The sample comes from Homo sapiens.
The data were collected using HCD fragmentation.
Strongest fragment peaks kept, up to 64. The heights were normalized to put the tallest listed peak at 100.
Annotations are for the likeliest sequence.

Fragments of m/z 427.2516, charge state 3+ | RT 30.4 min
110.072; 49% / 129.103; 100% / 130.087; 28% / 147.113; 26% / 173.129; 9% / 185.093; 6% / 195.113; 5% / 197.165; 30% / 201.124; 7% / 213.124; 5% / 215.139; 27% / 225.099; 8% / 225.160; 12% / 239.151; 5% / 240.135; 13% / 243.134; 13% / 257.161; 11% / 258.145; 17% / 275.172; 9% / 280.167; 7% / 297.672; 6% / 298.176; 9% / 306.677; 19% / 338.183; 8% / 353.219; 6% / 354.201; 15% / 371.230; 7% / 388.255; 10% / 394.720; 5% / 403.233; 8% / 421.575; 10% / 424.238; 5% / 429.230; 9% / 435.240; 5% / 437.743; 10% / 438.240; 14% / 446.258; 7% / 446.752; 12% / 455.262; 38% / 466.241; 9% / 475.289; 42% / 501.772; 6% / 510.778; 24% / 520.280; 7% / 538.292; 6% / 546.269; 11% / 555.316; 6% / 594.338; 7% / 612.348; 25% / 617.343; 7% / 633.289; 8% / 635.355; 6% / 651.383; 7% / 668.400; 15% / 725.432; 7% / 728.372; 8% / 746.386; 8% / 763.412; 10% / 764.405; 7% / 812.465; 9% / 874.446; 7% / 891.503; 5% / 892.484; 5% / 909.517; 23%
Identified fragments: y1 +K = 147.113 | y2 +Q = 275.172 | y3 +L = 388.255 | y4 +S = 475.289 | y5 +H = 612.348 | y5^2 = 306.677 | y6 +L = 725.432 | y7 +S = 812.465 | y8 +P = 909.517 | y8^2 = 455.262 | b3 +KIE = 371.230 | b5 +PS = 555.316 | b6 +L = 668.400 | b7^2 +H = 403.233 | b8 +S = 892.484 | b8^2 = 446.752 | y1-H2O = 129.103 | y1-NH3 = 130.087 | y2-H2O = 257.161 | y2-NH3 = 258.145 | y5-H2O = 594.338 | y5-H2O^2 = 297.672 | y8-H2O = 891.503 | y8-H2O^2 = 446.258 | y9-H2O^2 = 510.778 | b2-NH3 = 225.160 | b3-H2O = 353.219 | b3-NH3 = 354.201 | b5-NH3 = 538.292 | b7-NH3^2 = 394.720 | b8-H2O^2 = 437.743 | b8-NH3^2 = 438.240 | precursor-NH3^3 = 421.575 | SL-CO internal = 173.129 | PS internal = 185.093 | SL internal = 201.124 | IE-CO internal = 215.139 | HS internal = 225.099 | IE internal = 243.134 | PSL-H2O internal = 280.167 | PSL internal = 298.176 | SLH internal = 338.183 | HSLQ internal = 466.241 | PSLHSL internal = 635.355 | Imm-H = 110.072
Assignment: KIEPSLHSLQK [99%]
PTMs: none | Error: +2.6 ppm | Matched intensity: 81% | Cleavages seen: 8 of 10 | Measured neutral mass: 1278.733 Da | Residues whose order the peaks leave open: K1-E3